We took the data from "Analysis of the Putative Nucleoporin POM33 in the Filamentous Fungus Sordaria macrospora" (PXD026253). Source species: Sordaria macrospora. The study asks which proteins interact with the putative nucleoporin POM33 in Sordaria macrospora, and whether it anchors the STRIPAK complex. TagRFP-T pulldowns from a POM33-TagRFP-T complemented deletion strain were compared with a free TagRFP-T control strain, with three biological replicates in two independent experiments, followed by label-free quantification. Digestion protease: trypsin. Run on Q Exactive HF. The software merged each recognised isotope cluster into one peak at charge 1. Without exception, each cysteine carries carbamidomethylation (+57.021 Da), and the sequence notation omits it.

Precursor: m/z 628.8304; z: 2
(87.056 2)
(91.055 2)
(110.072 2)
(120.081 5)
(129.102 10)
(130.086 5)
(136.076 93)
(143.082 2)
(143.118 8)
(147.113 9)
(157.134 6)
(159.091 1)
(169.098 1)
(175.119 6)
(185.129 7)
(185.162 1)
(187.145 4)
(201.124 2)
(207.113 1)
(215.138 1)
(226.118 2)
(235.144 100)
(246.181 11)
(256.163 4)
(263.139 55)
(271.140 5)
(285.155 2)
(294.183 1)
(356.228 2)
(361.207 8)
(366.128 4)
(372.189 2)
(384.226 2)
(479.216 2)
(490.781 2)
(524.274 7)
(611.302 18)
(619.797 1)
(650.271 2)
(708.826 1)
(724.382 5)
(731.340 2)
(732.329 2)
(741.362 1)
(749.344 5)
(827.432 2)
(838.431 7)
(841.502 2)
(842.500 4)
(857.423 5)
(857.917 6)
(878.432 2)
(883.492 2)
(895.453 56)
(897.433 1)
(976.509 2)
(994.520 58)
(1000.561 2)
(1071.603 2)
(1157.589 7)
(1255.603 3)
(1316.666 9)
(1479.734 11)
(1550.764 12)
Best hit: VYVGNLSYDVK
Confidence: 0.99
PTMs: none | Molecular formula: C58H89N13O18 | Monoisotopic mass: 1255.6449 Da | Mass error: +1.1 ppm | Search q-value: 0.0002 | Species: Sordaria macrospora
Identified fragments: {"y1": 147.113, "y2": 246.181, "y3": 361.207, "y4": 524.274, "y5": 611.302, "y6": 724.382, "y7": 838.431, "y8": 895.453, "y9": 994.520, "y10": 1157.589, "b2": 263.139, "y1-H2O": 129.102, "y1-NH3": 130.086, "y9-H2O": 976.509, "a2": 235.144, "int(LS)": 201.124, "int(VGN)": 271.140, "int(GNL)": 285.155, "int(SYD)": 366.128, "int(GNLS)": 372.189, "int(VGNL)": 384.226, "int(LSYD)": 479.216, "Imm-N": 87.056, "Imm-Y": 136.076}